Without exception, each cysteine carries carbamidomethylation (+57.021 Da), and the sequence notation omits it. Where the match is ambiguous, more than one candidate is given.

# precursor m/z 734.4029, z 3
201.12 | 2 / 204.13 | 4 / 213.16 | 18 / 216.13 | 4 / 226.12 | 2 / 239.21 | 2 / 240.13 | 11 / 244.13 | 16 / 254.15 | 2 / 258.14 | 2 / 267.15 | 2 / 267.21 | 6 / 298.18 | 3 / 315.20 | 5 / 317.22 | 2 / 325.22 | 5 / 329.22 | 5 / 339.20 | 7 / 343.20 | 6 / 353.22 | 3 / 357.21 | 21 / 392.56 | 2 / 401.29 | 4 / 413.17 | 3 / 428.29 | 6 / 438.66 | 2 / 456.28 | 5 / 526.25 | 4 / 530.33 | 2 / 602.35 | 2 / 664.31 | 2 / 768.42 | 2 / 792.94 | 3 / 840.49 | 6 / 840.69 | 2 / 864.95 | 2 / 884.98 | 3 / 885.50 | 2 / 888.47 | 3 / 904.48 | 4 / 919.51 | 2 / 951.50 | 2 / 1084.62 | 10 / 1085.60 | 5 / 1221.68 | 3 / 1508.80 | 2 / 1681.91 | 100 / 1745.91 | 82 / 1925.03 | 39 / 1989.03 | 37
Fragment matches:
401.29: y3
530.33: y4
315.20: y5(2+)
904.48: y7
1745.91: y16
951.50: y18(2+)
1989.03: y19
213.16: b2
357.21: b4
456.28: b5
840.49: y7-64
1681.91: y16-64
864.95: y16-17(2+)
919.51: y18-64(2+)
1925.03: y19-64
339.20: b4-18
1508.80: b16-64
329.22: a4
428.29: a5
226.12: VSG-18 internal
240.13: PAA internal
244.13: VSG internal
254.15: GVP internal
343.20: VSGV internal
353.22: PAAI internal
Possible sequences:
1) IVSGVPAAIPVVGDQM[Oxidation]VELLR with a sodium ion in place of a proton (+21.982 Da); the site is not settled	tentative, 40%
2) something unlisted	tentative, 60%

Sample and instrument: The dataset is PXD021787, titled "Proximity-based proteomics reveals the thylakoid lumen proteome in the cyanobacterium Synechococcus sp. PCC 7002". Species in the dataset: Synechococcus sp. and Picosynechococcus sp. PCC 7002. Sample conditions: strain: PCC 7002; material: cells; medium: A+ medium, 37 °C, continuous light; treatment: biotin-phenol 2.5 mM 30 min then H2O2 10 mM 1 min (APEX2 labelling); extract: streptavidin enrichment of biotinylated proteins, on-bead trypsin digest. Protein digestion was performed with trypsin. Measurements were performed with Q Exactive HF-X as the instrument. Fragments with a clear isotope pattern were recalculated as singly charged ions.